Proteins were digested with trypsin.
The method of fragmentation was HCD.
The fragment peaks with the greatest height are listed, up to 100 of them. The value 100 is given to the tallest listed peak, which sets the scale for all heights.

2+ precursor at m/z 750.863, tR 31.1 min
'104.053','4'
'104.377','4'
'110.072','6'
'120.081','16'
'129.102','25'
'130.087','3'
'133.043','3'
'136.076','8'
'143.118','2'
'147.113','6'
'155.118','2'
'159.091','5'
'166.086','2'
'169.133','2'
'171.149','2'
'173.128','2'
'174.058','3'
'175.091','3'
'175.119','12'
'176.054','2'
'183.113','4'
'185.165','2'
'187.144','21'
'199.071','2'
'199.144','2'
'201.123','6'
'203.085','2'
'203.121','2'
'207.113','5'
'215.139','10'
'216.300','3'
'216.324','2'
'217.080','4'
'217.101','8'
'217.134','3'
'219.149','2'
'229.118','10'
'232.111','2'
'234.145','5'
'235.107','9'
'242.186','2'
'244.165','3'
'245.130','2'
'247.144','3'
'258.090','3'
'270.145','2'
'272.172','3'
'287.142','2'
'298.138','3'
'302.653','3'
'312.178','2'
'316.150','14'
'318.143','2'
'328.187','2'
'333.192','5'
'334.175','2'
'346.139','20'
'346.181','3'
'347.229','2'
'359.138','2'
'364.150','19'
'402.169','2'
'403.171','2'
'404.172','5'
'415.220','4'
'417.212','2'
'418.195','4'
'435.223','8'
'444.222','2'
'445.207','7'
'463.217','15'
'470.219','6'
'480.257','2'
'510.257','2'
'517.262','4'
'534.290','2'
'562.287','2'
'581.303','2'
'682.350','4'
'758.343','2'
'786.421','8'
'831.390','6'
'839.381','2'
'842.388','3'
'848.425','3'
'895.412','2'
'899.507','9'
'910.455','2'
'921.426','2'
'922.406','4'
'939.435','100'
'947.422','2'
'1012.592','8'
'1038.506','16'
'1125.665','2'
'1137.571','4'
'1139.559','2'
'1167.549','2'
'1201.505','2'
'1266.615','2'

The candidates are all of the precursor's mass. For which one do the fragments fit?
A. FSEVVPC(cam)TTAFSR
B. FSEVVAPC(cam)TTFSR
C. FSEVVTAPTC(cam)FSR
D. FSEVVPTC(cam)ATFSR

A, sequence FSEVVPC(cam)TTAFSR.

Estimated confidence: 99%
Interpreted peaks:
  120.081 immonium F
  133.043 immonium C(cam)
  171.149 internal VV-CO
  175.119 y1
  199.071 internal SE-H2O
  199.144 internal VV
  201.123 internal EV-CO
  207.113 a2
  217.080 internal SE
  229.118 internal EV
  235.107 b2
  258.090 internal PC(cam)
  298.138 internal SEV-H2O
  316.150 internal SEV
  328.187 internal EVV
  346.139 b3-H2O
  359.138 internal PC(cam)T
  364.150 b3
  415.220 internal SEVV
  435.223 a4
  445.207 b4-H2O
  463.217 b4
  470.219 y8^2
  480.257 y4
  534.290 a5
  562.287 b5
  581.303 y5
  682.350 y6
  842.388 y7
  921.426 y8-H2O
  922.406 y8-NH3
  939.435 y8
  1038.506 y9
  1137.571 y10
  1266.615 y11